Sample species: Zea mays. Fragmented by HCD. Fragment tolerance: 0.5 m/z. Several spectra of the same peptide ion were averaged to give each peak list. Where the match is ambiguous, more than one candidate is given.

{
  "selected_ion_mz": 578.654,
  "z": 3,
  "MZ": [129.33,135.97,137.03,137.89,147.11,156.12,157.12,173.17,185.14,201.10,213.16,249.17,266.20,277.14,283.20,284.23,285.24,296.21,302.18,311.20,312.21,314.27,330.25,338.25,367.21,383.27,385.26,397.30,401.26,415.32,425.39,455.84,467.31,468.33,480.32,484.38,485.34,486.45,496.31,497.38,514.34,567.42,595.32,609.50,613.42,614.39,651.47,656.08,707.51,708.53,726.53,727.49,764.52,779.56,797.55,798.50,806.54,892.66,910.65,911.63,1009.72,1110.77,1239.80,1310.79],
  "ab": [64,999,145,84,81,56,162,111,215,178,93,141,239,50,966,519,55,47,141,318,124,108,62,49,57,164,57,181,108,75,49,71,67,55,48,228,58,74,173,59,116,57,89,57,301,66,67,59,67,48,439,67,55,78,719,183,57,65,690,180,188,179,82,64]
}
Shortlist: {"FYIAETVLAIESIHK": 0.99}
Backbone bonds with an ion: 13 of 14
Peak identities:
Y immonium 135.97
y1 147.11
y2-H2O 266.20
a2 283.20
y2 284.23
b2 311.20
y3 397.30
y8 2+ 455.84
y4 484.38
y4 13C 485.34
y5-H2O 595.32
y5 613.42
y5 13C 614.39
y12 2+ 656.08
b6-H2O 707.51
y6 726.53
y6 13C 727.49
y7-H2O 779.56
y7 797.55
y7 13C 798.50
b7-H2O 806.54
y8-H2O 892.66
y8 910.65
y8 13C 911.63
y9 1009.72
y10 1110.77
y11 1239.80
y12 1310.79